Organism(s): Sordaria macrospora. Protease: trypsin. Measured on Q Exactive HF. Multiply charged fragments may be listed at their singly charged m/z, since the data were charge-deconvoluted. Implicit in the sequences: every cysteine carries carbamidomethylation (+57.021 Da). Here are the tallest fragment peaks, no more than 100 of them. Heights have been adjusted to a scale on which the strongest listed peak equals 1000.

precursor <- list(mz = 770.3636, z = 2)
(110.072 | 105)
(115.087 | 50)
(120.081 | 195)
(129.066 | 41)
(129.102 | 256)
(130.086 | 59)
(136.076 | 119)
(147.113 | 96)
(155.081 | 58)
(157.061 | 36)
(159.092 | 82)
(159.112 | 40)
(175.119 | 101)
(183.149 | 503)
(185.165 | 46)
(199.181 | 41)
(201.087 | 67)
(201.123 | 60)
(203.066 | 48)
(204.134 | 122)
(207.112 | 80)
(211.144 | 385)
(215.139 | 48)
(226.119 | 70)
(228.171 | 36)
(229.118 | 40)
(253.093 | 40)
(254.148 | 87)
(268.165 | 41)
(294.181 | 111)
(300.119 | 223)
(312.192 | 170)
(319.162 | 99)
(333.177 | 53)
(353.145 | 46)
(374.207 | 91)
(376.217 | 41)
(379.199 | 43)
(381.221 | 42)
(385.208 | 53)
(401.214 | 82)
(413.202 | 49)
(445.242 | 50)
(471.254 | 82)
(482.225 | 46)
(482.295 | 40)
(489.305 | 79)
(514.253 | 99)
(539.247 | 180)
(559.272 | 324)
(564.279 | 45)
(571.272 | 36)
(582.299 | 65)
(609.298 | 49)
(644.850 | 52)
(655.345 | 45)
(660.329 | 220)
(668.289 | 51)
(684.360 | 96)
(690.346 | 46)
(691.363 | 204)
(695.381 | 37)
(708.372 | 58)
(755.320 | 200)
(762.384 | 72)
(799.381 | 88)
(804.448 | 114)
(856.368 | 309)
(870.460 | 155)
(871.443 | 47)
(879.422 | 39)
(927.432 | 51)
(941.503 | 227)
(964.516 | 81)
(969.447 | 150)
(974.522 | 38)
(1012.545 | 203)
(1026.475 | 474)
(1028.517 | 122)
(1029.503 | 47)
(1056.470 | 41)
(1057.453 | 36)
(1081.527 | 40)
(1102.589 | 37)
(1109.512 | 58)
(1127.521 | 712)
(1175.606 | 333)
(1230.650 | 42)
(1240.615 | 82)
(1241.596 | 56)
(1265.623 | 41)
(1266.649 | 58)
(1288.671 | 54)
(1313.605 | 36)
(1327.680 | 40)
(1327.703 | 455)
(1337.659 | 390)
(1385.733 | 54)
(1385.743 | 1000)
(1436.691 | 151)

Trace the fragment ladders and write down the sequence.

The 2+ precursor at m/z 770.3636 corresponds to a neutral mass of 1538.713 Da.

Beginning at water plus a proton (19.018), read the y ions from the C-terminus:
y1 147.113: +128.095 = K
y2 204.134: +57.021 = G
y3 319.162: +115.028 = tentatively D
y4 482.225: +163.063 = Y
y5 539.247: +57.022 = G
y6 668.289: +129.042 = E
y7 755.320: +87.031 = S
y8 856.368: +101.048 = T
y9 969.447: +113.079 = L/I
y10 1026.475: +57.028 = G
y11 1127.521: +101.046 = T
y12 1240.615: +113.094 = L/I
y13 1337.659: +97.044 = P
From: last y ion; to: whole peptide (MH+); difference: 202.06 = maybe A + M, or D + S; order not shown

Beginning at a proton (1.007), read the b ions from the N-terminus:
b2 203.066: +202.059 = maybe A + M, or D + S; order not shown
b3 300.119: +97.053 = P
b4 413.202: +113.083 = L/I
b5 514.253: +101.051 = T
b6 571.272: +57.019 = G
b7 684.360: +113.088 = L/I

From these steps alone: (202.059 Da)PLTGLTSEGY(115.028 Da)GK. L stands for leucine or isoleucine, which have the same mass.

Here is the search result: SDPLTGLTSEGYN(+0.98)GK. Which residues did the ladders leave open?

202.059: SD, 202.059 by calculation
115.028: N(+0.98), 115.027 by calculation
The peptide's calculated mass is 1538.710 Da.

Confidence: very strong
Annotation:
  129.102 y1-H2O
  130.086 y1-NH3
  136.076 imm. Y
  147.113 y1
  203.066 b2
  204.134 y2
  294.181 int. PLT-H2O
  300.119 b3
  312.192 int. PLT
  319.162 y3
  385.208 a4
  413.202 b4
  482.225 y4
  482.295 int. PLTGL
  514.253 b5
  539.247 y5
  571.272 b6
  660.329 y13-H2O^2+
  668.289 y6
  684.360 b7
  755.320 y7
  856.368 y8
  969.447 y9
  1026.475 y10
  1109.512 y11-H2O
  1127.521 y11
  1240.615 y12
  1337.659 y13